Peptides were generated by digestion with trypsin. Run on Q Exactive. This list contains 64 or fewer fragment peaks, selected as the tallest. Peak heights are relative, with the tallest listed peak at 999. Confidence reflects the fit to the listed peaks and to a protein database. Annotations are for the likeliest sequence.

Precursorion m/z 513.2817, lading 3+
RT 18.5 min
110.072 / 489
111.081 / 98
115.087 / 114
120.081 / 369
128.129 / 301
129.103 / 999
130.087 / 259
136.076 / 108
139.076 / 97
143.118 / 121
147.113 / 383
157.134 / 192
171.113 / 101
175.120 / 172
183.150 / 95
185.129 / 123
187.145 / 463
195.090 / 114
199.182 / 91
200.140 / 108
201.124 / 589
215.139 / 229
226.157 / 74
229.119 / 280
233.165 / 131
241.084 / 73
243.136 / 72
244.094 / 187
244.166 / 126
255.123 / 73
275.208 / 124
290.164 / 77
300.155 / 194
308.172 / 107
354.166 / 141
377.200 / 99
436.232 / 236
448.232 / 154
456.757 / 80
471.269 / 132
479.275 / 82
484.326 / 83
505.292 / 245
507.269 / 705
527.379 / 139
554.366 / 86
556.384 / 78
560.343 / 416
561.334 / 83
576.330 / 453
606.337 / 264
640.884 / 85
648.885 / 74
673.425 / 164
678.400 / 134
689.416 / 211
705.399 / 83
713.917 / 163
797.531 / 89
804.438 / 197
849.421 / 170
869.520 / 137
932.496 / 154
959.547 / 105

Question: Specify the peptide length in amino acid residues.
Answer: 14 residues long.

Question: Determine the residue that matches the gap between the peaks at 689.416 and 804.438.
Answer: The observed gap, 115.022, agrees with the residue mass of aspartate (D), 115.027.

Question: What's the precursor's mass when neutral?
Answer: Taking the proton mass 1.00728 off the m/z and then multiplying by 3 gives 1536.823 Da.

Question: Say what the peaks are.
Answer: {"immonium H": 110.072, "y_1-H2O": 129.103, "y_1-NH3": 130.087, "y_1": 147.113, "b_2": 195.090, "b_3-H2O": 290.164, "internal DLA": 300.155, "b_3": 308.172, "b_4": 436.232, "a_5": 479.275, "y_4": 505.292, "b_5": 507.269, "y_5": 576.330, "b_6": 606.337, "y_6": 689.416, "y_7": 804.438, "b_8": 849.421, "y_8": 932.496}

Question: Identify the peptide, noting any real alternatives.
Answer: HGLQAVQDLAAMRK (almost certain, 99%)